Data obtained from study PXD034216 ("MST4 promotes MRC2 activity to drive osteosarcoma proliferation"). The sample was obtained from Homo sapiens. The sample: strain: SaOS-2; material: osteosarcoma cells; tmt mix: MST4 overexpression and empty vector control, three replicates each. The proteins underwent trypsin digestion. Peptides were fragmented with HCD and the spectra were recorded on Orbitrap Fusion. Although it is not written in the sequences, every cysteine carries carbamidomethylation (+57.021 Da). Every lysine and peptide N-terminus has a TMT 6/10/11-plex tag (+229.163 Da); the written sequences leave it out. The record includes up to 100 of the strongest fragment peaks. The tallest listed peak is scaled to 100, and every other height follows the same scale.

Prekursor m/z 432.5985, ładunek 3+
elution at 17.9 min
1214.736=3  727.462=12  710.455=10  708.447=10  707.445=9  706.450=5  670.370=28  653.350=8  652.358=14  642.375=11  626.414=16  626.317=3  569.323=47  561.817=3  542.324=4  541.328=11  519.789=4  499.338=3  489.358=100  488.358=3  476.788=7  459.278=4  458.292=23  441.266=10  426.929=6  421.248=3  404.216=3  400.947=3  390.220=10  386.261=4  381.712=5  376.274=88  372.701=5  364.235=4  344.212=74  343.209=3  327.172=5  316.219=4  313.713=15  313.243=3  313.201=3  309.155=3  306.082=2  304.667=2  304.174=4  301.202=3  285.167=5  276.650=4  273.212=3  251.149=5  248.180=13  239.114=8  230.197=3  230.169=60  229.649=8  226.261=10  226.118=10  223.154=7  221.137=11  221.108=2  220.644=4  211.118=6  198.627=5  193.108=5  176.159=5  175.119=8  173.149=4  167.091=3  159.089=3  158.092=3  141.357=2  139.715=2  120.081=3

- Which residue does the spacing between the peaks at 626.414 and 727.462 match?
  The interval measures 101.048 and matches threonine (T), residue mass 101.048.

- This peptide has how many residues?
  The peptide is 7 residues long.

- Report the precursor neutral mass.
  1294.774 Da, calculated as (m/z − 1.00728) × 3.

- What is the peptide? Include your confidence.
  #1 NPQTHLK (confidence 0.99)

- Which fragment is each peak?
  489.358 (y2), 376.274 (y1), 344.212 (b1), 230.169 (tag ion), 569.323 (b3), 670.370 (b4), 626.414 (y3), 313.713 (y3^2), 652.358 (b4-H2O), 727.462 (y4), 541.328 (a3), 642.375 (a4), 226.118 (int PQ), 441.266 (b2), 653.350 (b4-NH3), 239.114 (int TH), 476.788 (y6^2), 223.154 (int HL-CO), 211.118 (int TH-CO), 251.149 (int HL), 316.219 (a1), 364.235 (y4^2), 404.216 (b5^2)